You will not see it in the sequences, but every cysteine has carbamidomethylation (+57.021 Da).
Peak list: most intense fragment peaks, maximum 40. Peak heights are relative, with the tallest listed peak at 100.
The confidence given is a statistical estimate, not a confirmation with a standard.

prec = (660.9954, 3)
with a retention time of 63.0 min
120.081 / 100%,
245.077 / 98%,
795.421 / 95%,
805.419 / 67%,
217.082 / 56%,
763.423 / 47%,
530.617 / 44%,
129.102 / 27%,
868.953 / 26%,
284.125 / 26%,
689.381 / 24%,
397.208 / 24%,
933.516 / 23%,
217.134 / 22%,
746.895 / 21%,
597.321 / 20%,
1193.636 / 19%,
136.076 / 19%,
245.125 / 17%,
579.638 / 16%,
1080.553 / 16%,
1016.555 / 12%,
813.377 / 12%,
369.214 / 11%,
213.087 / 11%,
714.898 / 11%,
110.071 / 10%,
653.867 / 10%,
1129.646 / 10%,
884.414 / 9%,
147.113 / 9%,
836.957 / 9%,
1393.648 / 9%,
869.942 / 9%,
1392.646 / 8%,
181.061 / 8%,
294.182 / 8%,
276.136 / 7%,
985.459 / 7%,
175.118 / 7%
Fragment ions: 175.12 is y1 +R, 805.42 is y7, 933.52 is y8 +K, 1080.55 is y9 +M(+15.99), 1193.64 is y10 +I, 597.32 is y10++, 653.87 is y11++ +I, 689.38 is y12++ +A, 746.90 is y13++ +D, 795.42 is y14++ +P, 530.62 is y14+++, 868.95 is y15++ +F, 579.64 is y15+++, 245.08 is b2 +DE, 1016.56 is y9-CH4SO, 714.90 is y13-CH4SO++, 763.42 is y14-CH4SO++, 836.96 is y15-CH4SO++, 217.08 is a2, 213.09 is internal PD, 276.14 is internal M(+15.99)K, 284.13 is internal PDA, 397.21 is internal PDAI, 120.08 is immonium F
Best hit: DEFPDAIIM(+15.99)KPSEIFGR
Match confidence: 99%
Next best: n/a
Chemical formula: C89H137N21O28S; Theoretical neutral mass: 1979.9663 Da; Precursor error: -1.0 ppm; Share of listed intensity explained: 80%; Observed mass: 1979.964 Da

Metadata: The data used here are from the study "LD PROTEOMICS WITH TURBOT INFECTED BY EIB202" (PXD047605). Sampled organism(s): Scophthalmus maximus. The peptides result from digestion with trypsin. The peptide ions were fragmented by HCD; the mass spectrometer was Q Exactive HF.